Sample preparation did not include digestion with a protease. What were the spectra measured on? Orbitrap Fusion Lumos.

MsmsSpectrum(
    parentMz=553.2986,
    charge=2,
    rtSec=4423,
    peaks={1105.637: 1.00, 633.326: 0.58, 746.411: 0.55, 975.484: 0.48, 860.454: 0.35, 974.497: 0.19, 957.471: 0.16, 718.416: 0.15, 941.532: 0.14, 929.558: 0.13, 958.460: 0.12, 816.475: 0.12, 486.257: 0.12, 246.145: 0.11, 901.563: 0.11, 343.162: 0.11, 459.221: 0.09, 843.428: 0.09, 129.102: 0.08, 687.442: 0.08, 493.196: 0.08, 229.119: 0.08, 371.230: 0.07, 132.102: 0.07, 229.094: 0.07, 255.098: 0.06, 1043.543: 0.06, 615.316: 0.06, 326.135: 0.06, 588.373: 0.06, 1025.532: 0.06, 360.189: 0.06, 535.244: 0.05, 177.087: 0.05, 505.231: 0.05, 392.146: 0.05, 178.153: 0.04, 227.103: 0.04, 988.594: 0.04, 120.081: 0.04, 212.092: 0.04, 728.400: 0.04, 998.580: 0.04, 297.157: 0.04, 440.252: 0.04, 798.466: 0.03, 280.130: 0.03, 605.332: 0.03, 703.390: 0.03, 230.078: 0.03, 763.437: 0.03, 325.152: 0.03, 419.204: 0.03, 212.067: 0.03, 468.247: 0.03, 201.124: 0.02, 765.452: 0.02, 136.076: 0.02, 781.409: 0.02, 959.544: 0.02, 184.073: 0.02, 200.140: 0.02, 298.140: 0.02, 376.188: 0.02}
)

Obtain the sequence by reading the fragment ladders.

The precursor ion (m/z 553.2986, charge 2+) has a neutral mass of 1104.583 Da.

y ladder (C-terminus first), start = water + proton (19.018):
y1 132.102: +113.084 = L/I
y2 246.145: +114.043 = N
y3 360.189: +114.044 = N
Step from the last y ion to MH+: 745.40 = an unassigned stretch

b series, read from the N-terminus, beginning at a proton (1.007):
b? 371.230: +370.223 = an unassigned stretch
b? 486.257: +115.027 = D
b? 633.326: +147.069 = F
b? 746.411: +113.085 = L/I
b? 860.454: +114.043 = N
b? 974.497: +114.043 = N
Whole peptide (MH+, less water) minus the last b ion: 113.08 = L/I

Partial sequence: <370.223>DFLNNL. Read L as L or I.

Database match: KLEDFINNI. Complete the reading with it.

370.223 = KLE (calculated 370.222)
Whole peptide: calculated 1104.582 Da, measured 1104.583.

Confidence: secure, 99%
Fragment annotation:
120.081 → Imm-F
132.102 → y1+
229.094 → NN internal
229.119 → y2-NH3+
246.145 → y2+
343.162 → y3-NH3+
360.189 → y3+
371.230 → b3+
376.188 → DFI internal
392.146 → EDF internal
468.247 → b4-H2O+
486.257 → b4+
505.231 → LEDF internal
605.332 → a5+
615.316 → b5-H2O+
633.326 → b5+
718.416 → a6+
728.400 → b6-H2O+
746.411 → b6+
843.428 → b7-NH3+
860.454 → b7+
957.471 → b8-NH3+
974.497 → b8+